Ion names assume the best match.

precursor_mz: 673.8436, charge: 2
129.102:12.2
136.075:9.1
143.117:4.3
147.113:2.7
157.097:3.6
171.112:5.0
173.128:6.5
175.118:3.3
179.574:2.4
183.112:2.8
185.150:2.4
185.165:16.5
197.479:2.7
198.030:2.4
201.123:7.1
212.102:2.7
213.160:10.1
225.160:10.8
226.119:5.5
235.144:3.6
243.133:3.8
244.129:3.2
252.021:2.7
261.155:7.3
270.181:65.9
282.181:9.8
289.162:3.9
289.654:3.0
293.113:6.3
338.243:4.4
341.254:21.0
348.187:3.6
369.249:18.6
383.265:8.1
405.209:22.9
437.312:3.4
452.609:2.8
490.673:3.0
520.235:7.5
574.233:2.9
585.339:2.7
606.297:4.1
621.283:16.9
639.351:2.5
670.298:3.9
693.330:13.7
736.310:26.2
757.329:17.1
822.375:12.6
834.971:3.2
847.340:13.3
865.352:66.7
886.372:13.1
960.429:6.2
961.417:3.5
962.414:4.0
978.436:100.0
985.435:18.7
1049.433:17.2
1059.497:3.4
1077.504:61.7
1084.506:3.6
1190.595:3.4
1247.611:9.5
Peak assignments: {"y1 +K": 147.11, "y2 +N": 261.16, "y3 +S": 348.19, "y4 +G": 405.21, "y5 +D": 520.24, "y6 +T": 621.28, "y7 +D": 736.31, "y8 +E": 865.35, "y9 +I": 978.44, "y10 +V": 1077.50, "y11 +I": 1190.60, "y12 +G": 1247.61, "b2 +VG": 157.10, "b3 +I": 270.18, "b4 +V": 369.25, "y2-NH3": 244.13, "y8-H2O": 847.34, "y9-H2O": 960.43, "y9-NH3": 961.42, "y10-H2O": 1059.50, "a2": 129.10, "a4": 341.25, "internal GI-CO": 143.12, "internal GI": 171.11, "internal IV-CO": 185.17, "internal IV": 213.16, "internal IE": 243.13, "internal GIVI": 383.27, "y9-NH3 13C": 962.41}
Peptide: VGIVIEDTDGSNK, 99%
PTMs: none
Molecular formula: C56H95N15O23
Calculated mass: 1345.6725 Da
Precursor mass error: +0.1 ppm
Explained intensity: 71%
Bond coverage: 12 of 12
Taxon: Flavobacterium johnsoniae
Precursor neutral mass: 1345.673 Da
Further peaks fit a co-eluting peptide: LSVYESGYQM[+15.9949]R (2+), giving y1 175.12, b2 201.12, y5 670.30, y6 757.33, y7 886.37, y8 1049.43

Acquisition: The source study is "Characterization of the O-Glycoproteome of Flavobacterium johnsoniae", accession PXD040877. Biological source: Flavobacterium johnsoniae UW101. Recorded for this sample: strain: UW101; extract: SDS-PAGE gel bands, trypsin digest. The digest was prepared with trypsin. What were the spectra measured on? Orbitrap Fusion Lumos.